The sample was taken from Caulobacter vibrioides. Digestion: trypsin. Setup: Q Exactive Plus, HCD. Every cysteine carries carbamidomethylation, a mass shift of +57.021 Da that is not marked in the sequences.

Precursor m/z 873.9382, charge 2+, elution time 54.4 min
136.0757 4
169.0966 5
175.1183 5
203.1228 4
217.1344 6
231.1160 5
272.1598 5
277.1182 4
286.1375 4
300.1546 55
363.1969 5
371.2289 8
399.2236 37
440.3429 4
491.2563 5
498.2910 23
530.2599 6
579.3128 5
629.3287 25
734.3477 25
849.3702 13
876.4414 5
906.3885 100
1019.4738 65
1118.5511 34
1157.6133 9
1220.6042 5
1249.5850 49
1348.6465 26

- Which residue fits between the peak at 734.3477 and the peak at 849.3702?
  Subtraction gives 115.0225, which matches the residue mass of aspartate (D) (115.0269).

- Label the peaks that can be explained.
  y1 +R (175.1183); y3 +TS (363.1969); y4 +Q (491.2563); y6 +NE (734.3477); y7 +D (849.3702); y8 +G (906.3885); y9 +L (1019.4738); y10 +V (1118.5511); y11 +M (1249.5850); y12 +V (1348.6465); b3 +ADI (300.1546); b4 +V (399.2236); b5 +V (498.2910); b6 +M (629.3287); a3 (272.1598); a4 (371.2289); internal VM-CO (203.1228); internal VM (231.1160); internal LGD (286.1375)

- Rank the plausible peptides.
  ADIVVMVLGDNEQTSR (confidence 99%)